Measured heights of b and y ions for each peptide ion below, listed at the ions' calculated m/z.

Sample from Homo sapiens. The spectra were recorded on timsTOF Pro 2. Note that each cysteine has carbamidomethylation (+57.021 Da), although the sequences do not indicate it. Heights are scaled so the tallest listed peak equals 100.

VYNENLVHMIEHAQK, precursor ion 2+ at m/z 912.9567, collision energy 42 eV
263.14	100	b2+
346.21	69	y3+
377.18	42	b3+
483.27	42	y4+
612.31	79	y5+
725.39	25	y6+
733.35	66	b6+
856.43	38	y7+
993.49	53	y8+
1092.56	23	y9+
1342.65	33	b11+
1448.73	56	y12+

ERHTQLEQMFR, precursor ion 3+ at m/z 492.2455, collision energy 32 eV
286.15	100	b2+
322.19	50	y2+
326.66	91	b5++
423.21	73	b3+
453.23	63	y3+
511.75	84	b8++
524.26	42	b4+
581.29	65	y4+
652.32	20	b5+
710.33	79	y5+
765.40	43	b6+
823.41	35	y6+

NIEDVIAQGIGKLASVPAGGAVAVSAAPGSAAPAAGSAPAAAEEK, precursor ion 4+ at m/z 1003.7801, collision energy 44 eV
358.18	100	y7++
472.20	10	b4+
571.27	44	b5+
585.29	18	y13++
684.36	70	b6+
715.36	24	y7+
755.39	44	b7+
755.42	94	b15++
776.88	27	y18++
786.40	44	y8+
812.40	43	y19++
853.48	63	b17++
873.43	33	y9+
930.45	45	y10+
981.54	45	b21++
1031.07	25	b22++
1066.59	47	b23++
1072.53	41	y12+
1116.12	63	b24++
1169.58	18	y13+
1202.61	27	y29++
1230.68	42	b27++
1552.76	21	y18+
1608.90	36	b16+

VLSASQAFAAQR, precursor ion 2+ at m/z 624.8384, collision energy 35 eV
300.19	91	b3+
371.23	71	b4+
374.21	57	y3+
445.25	95	y4+
458.26	23	b5+
586.32	24	b6+
592.32	88	y5+
657.36	33	b7+
663.36	51	y6+
791.42	100	y7+
878.45	93	y8+
949.48	48	y9+
1036.52	55	y10+
1149.60	8	y11+

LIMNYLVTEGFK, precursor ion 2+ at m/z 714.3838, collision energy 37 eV
351.20	44	y3+
472.26	20	b4+
480.25	51	y4+
581.29	31	y5+
635.32	23	b5+
680.36	38	y6+
793.45	100	y7+
847.47	13	b7+
956.51	32	y8+
1070.55	12	y9+
1201.59	62	y10+

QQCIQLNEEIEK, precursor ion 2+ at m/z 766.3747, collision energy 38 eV
518.28	57	y4+
647.32	52	y5+
761.37	25	y6+
874.45	27	y7+
885.42	100	b7+
1115.59	48	y9+
1275.62	10	y10+

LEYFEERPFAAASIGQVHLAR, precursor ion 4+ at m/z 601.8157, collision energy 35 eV
359.24	15	y3+
447.27	16	y8++
496.30	47	y4+
595.37	100	y5+
719.40	47	y14++
723.43	13	y6+
780.45	56	y7+
893.53	25	y8+
926.49	60	y17++
980.56	36	y9+
1000.03	35	y18++
1122.64	31	y11+

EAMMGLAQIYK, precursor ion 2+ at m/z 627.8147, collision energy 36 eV
310.18	20	y2+
332.13	100	b3+
423.26	27	y3+
520.19	45	b5+
551.32	46	y4+
622.36	42	y5+
704.31	17	b7+
735.44	36	y6+
792.46	60	y7+
832.37	32	b8+
923.50	93	y8+
1054.54	31	y9+
1125.58	41	y10+

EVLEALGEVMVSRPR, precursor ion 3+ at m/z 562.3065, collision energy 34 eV
373.21	100	y6++
422.74	93	y7++
515.30	38	y4+
515.78	53	y9++
572.32	58	y10++
607.84	71	y11++
614.37	69	y5+
672.36	44	y12++
728.90	93	y13++
745.41	19	y6+
844.48	33	y7+
1030.55	26	y9+

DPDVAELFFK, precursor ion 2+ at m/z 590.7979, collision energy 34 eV
294.18	79	y2+
328.11	91	b3+
441.25	33	y3+
498.22	97	b5+
554.33	82	y4+
627.26	100	b6+
683.38	53	y5+
740.35	53	b7+
754.41	92	y6+
853.48	83	y7+
887.41	81	b8+
968.51	77	y8+

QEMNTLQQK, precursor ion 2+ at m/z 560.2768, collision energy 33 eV
258.11	70	b2+
275.17	48	y2+
403.23	78	y3+
503.19	67	b4+
516.31	100	y4+
617.36	53	y5+
717.32	21	b6+
731.40	21	y6+
845.38	49	b7+
862.45	64	y7+

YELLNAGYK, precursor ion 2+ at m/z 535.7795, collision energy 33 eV
367.20	100	y3+
552.28	85	y5+
665.36	76	y6+
778.45	67	y7+
907.49	85	y8+